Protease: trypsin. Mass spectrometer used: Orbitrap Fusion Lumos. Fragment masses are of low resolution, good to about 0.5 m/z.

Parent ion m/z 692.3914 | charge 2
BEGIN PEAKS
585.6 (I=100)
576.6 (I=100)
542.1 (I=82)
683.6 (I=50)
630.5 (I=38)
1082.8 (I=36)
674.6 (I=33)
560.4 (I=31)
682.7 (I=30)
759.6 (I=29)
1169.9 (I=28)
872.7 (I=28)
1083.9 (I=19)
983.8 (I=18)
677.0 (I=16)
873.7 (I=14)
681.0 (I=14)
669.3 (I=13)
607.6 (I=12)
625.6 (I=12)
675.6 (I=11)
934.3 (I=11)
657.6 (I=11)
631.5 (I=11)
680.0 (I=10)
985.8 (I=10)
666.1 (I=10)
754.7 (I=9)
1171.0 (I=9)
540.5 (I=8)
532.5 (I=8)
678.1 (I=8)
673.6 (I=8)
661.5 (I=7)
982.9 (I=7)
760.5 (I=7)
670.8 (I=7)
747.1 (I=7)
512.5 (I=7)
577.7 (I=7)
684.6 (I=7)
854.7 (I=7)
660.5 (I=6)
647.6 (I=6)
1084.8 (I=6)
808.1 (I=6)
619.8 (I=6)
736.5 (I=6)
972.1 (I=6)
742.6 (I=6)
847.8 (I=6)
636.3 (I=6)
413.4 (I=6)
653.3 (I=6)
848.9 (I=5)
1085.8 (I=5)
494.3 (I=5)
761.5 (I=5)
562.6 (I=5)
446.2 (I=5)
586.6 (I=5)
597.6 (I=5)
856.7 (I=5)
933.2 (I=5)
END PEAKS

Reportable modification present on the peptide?
Nope.

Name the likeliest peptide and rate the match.
ITSPLLEPASVEK
Posterior probability: 99%

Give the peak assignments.
y6 = 630.5; y7 = 759.6; y8 = 872.7; y9 = 985.8; y10 = 1082.8; y10^2 = 542.1; y11 = 1169.9; y11^2 = 585.6; b5 = 512.5; b6 = 625.6; b7 = 754.7; y7-NH3 = 742.6; y8-H2O = 854.7; b6-H2O = 607.6; b7-H2O = 736.5; a6 = 597.6; p-H2O^2 = 683.6; y6+i = 631.5; y7+i = 760.5; y8+i = 873.7; y10+i = 1083.9; y11+i = 1171.0

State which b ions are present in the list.
b5, b6 and b7.

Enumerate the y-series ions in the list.
y6, y7, y8, y9, y10 and y11.

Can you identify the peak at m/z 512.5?
The identity of the m/z 512.5 peak is b5: the first 5 residues (ITSPL), charge 1+.

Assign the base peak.
The peak at m/z 585.6 is assigned to y11^2, which represents the last 11 residues (SPLLEPASVEK), charge 2+.